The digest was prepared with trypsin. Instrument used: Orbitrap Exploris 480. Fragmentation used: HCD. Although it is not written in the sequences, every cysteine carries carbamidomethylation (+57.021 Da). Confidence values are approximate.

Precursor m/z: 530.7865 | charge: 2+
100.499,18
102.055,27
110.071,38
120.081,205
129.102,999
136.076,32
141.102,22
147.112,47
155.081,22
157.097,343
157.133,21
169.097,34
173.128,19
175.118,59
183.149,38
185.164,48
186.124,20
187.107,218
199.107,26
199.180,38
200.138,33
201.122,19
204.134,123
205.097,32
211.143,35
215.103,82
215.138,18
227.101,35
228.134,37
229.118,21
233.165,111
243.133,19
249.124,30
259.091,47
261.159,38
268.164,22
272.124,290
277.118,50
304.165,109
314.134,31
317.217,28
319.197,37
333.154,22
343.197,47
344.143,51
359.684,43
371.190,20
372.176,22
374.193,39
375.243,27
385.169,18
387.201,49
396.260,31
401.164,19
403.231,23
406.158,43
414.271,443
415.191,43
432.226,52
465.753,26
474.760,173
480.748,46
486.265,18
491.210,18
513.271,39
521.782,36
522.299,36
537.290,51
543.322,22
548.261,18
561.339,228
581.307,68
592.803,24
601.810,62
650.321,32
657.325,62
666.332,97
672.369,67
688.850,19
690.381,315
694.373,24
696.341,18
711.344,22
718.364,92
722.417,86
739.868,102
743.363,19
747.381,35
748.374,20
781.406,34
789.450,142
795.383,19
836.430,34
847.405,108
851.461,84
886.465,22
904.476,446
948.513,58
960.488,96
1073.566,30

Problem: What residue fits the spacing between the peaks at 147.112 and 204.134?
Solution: A difference of 57.022 is observed; it matches glycine (G), residue mass 57.021.

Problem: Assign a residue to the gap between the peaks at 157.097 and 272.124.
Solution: The residue matching the gap of 115.027 is aspartate (D), residue mass 115.027.

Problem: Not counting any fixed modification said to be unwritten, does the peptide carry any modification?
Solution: Negative.

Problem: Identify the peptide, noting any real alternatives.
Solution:
- GVDVEFPLGK (confidence 99%)

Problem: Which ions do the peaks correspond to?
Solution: y1 147.112, y2 204.134, y3 317.217, y4 414.271, y5 561.339, y6 690.381, y7 789.450, y8 904.476, b2 157.097, b3 272.124, b4 371.190, y2-H2O 186.124, y2-NH3 187.107, y4-H2O 396.260, y6-H2O 672.369, y8-H2O 886.465, a2 129.102, a4 343.197, prec-H2O(2+) 521.782, internal PL-CO 183.149, internal VE-CO 201.122, internal PL 211.143, internal VD 215.103, internal VE 229.118, internal EF-CO 249.124, internal PLG 268.164, internal EF 277.118, internal DVE 344.143, internal DVEF 491.210, immonium E 102.055, immonium F 120.081
Probably co-isolated: IFEEIIEHGYSVR (3+, m/z 531.27): y1 175.118, b2 261.159, y5 581.307, y6 718.364, y7 847.405, y8 960.488, y9 1073.566